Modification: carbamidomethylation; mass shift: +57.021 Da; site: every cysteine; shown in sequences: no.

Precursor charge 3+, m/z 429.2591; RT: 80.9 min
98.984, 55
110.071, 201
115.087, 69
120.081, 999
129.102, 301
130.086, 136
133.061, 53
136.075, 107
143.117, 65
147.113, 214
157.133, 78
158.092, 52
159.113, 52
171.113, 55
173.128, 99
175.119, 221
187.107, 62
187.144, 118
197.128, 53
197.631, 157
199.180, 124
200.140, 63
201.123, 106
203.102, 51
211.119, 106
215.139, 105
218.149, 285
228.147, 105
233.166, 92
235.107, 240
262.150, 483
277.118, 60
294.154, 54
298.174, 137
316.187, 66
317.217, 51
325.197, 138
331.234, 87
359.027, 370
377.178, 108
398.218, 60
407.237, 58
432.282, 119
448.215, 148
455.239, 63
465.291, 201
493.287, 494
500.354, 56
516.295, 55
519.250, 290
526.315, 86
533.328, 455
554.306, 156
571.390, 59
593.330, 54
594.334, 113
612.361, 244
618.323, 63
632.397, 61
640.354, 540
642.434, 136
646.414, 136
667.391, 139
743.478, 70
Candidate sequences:
* ARPPAFITTIAK, 99%
PTMs: none; Chemical formula: C60H100N16O15; Calculated monoisotopic mass: 1284.7554 Da; Mass error: +0.0 ppm; Intensity explained: 53%; Backbone bonds with an ion: 9 of 11; Source protein: WD repeat-containing protein 7 (Wdr7, Q920I9); Cleavage: one end was not made by the enzyme
Fragment annotation:
mz,ion
120.081,imm(F)
129.102,y1-H2O
130.086,y1-NH3
147.113,y1
187.144,int. IT-CO
197.128,int. IT-H2O
200.140,y2-H2O
201.123,y2-NH3
203.102,int. TT
211.119,b2-NH3
215.139,int. IT
218.149,y2
228.147,b2
298.174,int. ITT-H2O
316.187,int. ITT
325.197,b3
331.234,y3
432.282,y4
465.291,a5
493.287,b5
533.328,y5
612.361,a6
640.354,b6
646.414,y6

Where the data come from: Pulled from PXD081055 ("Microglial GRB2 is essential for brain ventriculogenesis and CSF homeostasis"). Taxonomy: Mus musculus. The sample: material: whole brain; genotype: wild type (Grb2 fl/fl control). The proteins had been digested by trypsin. Spectra were acquired by HCD fragmentation; the instrument was Q Exactive Plus.